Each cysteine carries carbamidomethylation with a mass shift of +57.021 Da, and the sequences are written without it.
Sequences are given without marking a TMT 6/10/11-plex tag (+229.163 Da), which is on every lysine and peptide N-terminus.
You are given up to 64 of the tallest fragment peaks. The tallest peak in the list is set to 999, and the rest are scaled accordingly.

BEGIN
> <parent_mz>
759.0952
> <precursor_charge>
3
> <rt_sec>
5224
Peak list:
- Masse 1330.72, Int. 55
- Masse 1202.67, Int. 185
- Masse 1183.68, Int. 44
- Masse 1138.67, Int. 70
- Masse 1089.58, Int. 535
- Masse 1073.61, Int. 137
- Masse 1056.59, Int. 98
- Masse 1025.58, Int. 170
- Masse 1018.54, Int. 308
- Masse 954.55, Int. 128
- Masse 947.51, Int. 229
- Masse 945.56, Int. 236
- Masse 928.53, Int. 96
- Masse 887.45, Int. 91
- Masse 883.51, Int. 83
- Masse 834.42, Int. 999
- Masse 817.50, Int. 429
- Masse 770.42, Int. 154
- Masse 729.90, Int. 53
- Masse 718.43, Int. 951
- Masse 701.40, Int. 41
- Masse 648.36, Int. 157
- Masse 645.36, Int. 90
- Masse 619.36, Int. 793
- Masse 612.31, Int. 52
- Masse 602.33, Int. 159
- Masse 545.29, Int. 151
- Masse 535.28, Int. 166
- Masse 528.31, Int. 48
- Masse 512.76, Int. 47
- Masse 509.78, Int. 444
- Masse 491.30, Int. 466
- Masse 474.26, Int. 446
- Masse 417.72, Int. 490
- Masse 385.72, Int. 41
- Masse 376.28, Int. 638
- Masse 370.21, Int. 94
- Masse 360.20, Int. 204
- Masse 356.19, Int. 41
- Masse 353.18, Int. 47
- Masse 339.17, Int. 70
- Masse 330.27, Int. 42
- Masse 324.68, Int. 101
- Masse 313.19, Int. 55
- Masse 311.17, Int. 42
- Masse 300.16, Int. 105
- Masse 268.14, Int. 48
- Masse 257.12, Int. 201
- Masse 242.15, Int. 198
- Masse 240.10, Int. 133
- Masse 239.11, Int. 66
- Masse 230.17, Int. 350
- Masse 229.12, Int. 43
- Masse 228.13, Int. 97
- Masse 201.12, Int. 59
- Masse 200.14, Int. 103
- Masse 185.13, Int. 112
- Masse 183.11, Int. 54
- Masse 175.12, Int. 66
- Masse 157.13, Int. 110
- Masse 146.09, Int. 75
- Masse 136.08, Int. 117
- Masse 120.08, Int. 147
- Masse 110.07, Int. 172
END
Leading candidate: TGM[Oxidation]LADLAALQQVVQDK
Estimated confidence: almost certain, 99%
Formula: C93[13C]8H173N23[15N]2O31S
Monoisotopic mass: 2274.2659 Da
Share of listed intensity explained: 72%
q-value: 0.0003
Protein: 6-carboxy-5,6,7,8-tetrahydropterin synthase (SEF0045, Q8KPQ0)
Taxon: Synechococcus elongatus
Observed mass: 2274.264 Da
Order taken from the database: T1-M3, A5-D6
Fragment ions: y1 at 376.28, y2 at 491.30, y3 at 619.36, y4 at 718.43, y5 at 817.50, y6 at 945.56, y7 at 1073.61, b3 at 535.28, b4 at 648.36, b6 at 834.42, b7 at 947.51, b8 at 1018.54, b9 at 1089.58, b10 at 1202.67, b11 at 1330.72, y3-NH3 at 602.33, y6-NH3 at 928.53, y7-NH3 at 1056.59, y7-H2O^2+ at 528.31, b6-CH4SO at 770.42, b7-CH4SO at 883.51, b8-CH4SO at 954.55, b9-CH4SO at 1025.58, b10-CH4SO at 1138.67, internal LA-CO at 157.13, internal LA at 185.13, internal QV-CO at 200.14, internal DL-CO at 201.12, internal QV at 228.13, internal DL at 229.12, internal LQ at 242.15, internal QQ at 257.12, internal LAD at 300.16, internal ALQ at 313.19, internal QQV at 356.19, internal LQQ at 370.21, cleaved tag at 230.17

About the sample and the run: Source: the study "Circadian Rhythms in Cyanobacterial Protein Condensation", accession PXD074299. The biological material was derived from Synechococcus elongatus PCC 7942 = FACHB-805. Pellet and supernatant proteins chloroform-methanol extracted, trypsin digested, TMT labelled and fractionated; nano C18 Reprosil column, 180 min ACN gradient, Orbitrap Fusion Lumos DDA top20 HCD. Recorded for this sample: strain: PCC 7942; time: dawn; extract: insoluble pellet fraction. Proteolysis was carried out with trypsin. Tandem mass spectra were obtained on Orbitrap Fusion Lumos by means of HCD fragmentation.